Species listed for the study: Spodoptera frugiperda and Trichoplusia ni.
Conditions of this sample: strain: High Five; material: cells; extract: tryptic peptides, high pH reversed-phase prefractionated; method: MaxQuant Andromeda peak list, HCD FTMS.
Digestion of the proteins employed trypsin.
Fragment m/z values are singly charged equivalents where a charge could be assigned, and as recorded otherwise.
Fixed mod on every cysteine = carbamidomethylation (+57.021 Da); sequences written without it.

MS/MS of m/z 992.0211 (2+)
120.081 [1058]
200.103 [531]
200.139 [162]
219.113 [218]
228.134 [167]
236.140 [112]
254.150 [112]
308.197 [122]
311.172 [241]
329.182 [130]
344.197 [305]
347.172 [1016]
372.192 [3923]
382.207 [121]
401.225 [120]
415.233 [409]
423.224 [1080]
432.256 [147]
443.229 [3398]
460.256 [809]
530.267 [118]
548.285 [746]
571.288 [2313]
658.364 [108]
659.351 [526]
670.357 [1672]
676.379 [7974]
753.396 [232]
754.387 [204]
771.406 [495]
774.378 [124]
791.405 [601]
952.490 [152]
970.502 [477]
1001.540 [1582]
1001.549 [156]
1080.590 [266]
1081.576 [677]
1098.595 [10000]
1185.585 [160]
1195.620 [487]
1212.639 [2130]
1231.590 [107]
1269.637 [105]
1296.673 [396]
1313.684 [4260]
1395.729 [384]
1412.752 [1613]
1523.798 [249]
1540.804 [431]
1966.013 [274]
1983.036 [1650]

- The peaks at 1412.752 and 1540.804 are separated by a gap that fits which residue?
  A gap of 128.052 fits glutamine (Q), residue mass 128.059.

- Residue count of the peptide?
  The peptide has 17 residues.

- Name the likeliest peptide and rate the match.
  [Gln->pyro-Glu]-QLFAQVTNPPIDPFREK
Match confidence: 99%

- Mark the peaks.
  432.256: y3; 676.379: y5; 791.405: y6; 1001.540: y8; 1098.595: y9; 1212.639: y10; 1313.684: y11; 1412.752: y12; 1540.804: y13; 372.192: b3; 443.229: b4; 571.288: b5; 670.357: b6; 771.406: b7; 415.233: y3-17; 658.364: y5-18; 659.351: y5-17; 774.378: y6-17; 1080.590: y9-18; 1081.576: y9-17; 1195.620: y10-17; 1395.729: y12-17; 1523.798: y13-17; 753.396: b7-18; 344.197: a3; 1983.036: precursor; 200.103: int. AQ; 200.139: int. QV-28; 219.113: int. FA; 228.134: int. QV; 308.197: int. PPI; 311.172: int. QVT-18; 329.182: int. QVT; 347.172: int. FAQ; 423.224: int. PPID; 460.256: int. LFAQ; 120.081: F immonium

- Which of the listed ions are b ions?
  b3, b4, b5, b6 and b7.